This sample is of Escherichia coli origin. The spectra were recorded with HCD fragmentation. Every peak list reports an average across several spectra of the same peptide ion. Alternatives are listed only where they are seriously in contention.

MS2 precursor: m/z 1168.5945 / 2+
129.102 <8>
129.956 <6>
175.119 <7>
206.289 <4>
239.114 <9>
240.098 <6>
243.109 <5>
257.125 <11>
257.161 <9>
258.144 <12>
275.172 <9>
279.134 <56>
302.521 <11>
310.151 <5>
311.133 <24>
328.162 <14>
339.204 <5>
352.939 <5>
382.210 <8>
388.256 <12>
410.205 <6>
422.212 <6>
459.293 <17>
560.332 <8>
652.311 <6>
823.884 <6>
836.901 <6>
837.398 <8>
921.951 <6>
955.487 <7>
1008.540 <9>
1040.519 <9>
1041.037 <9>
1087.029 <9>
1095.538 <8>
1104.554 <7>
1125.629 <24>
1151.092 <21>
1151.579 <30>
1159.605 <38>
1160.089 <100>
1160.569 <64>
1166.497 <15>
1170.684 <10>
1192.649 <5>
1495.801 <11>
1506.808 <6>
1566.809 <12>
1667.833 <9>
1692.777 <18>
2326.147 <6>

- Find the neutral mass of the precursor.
  Using (m/z − 1.00728) × 2, the mass is 2335.174 Da.

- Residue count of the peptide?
  The peptide has 22 residues.

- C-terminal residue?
  K = lysine.

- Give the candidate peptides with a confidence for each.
  QQAVNQTATSDALANQLTALQK + a sodium ion in place of a proton (+21.982 Da) (site open)
Confidence: very strong

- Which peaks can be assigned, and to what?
  1160.089 = parent-NH3++ | 1159.605 = parent-H2O++ | 311.133 = b3-NH3 | 459.293 = y4 | 1166.497 = b11 | 328.162 = b3 | 388.256 = y3 | 258.144 = y2-NH3 | 1566.809 = y15 | 1495.801 = y14 | 257.125 = b2 | 1170.684 = y11 | 1041.037 = y20++ 13C | 239.114 = b2-H2O | 1667.833 = y16 | 1040.519 = y20++ | 275.172 = y2 | 257.161 = y2-H2O | 129.102 = y1-H2O | 560.332 = y5 | 1104.554 = y21++ | 955.487 = y18++ | 410.205 = b4-NH3 | 652.311 = b6-NH3 | 240.098 = b2-NH3 | 310.151 = b3-H2O | 243.109 = int. NQ

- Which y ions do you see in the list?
  y2, y3, y4, y5, y11, y14, y15, y16, y18, y20 and y21.